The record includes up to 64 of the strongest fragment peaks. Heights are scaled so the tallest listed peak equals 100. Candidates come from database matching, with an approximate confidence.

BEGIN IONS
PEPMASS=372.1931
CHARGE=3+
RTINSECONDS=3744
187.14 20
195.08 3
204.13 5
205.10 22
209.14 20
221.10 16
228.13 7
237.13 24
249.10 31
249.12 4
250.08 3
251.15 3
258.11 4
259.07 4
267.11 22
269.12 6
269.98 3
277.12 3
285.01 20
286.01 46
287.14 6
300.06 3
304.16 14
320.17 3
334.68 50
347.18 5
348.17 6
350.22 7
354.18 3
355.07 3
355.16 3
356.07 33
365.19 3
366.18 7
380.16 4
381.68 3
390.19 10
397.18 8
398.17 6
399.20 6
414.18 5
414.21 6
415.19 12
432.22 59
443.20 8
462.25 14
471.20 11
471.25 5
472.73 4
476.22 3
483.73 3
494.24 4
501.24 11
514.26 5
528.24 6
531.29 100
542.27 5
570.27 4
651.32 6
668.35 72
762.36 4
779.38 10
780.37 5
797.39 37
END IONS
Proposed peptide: IGFEHVQER 99%
Modifications: none; Calculated mass: 1113.5567 Da; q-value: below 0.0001; Protein: Transcriptional regulator, ArsR family (CT0812, Q8KE78); Protein positions: 115-123; Species: Chlorobaculum tepidum; Measured neutral mass: 1113.557 Da; Residues the ladder does not order: E8-R9
Identified fragments: y4+ (531.29), y5+ (668.35), y3+ (432.22), y5++ (334.68), y6+ (797.39), internal EH-H2O (249.10), internal HV (237.13), internal EH (267.11), internal GF (205.10), internal HV-CO (209.14), y2+ (304.16), y3-NH3+ (415.19), internal GFEH (471.20), y8++ (501.24), y6-H2O+ (779.38), y6-H2O++ (390.19), internal EHV (366.18), internal VQ (228.13), y5-NH3+ (651.32), y2-NH3+ (287.14), y6++ (399.20), internal EHV-H2O (348.17), y3-H2O+ (414.21), internal FEH (414.18), y4-NH3+ (514.26), y7++ (472.73), internal QE (258.11), internal FE-CO (249.12), internal HVQ (365.19), internal FE (277.12)

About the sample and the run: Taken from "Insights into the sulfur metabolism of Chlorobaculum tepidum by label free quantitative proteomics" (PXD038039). Sampled organism(s): Chlorobaculum tepidum TLS. Conditions of this sample: material: whole cell lysate; time: 40 hours post incubation. The digestion used trypsin. Dissociation method: HCD.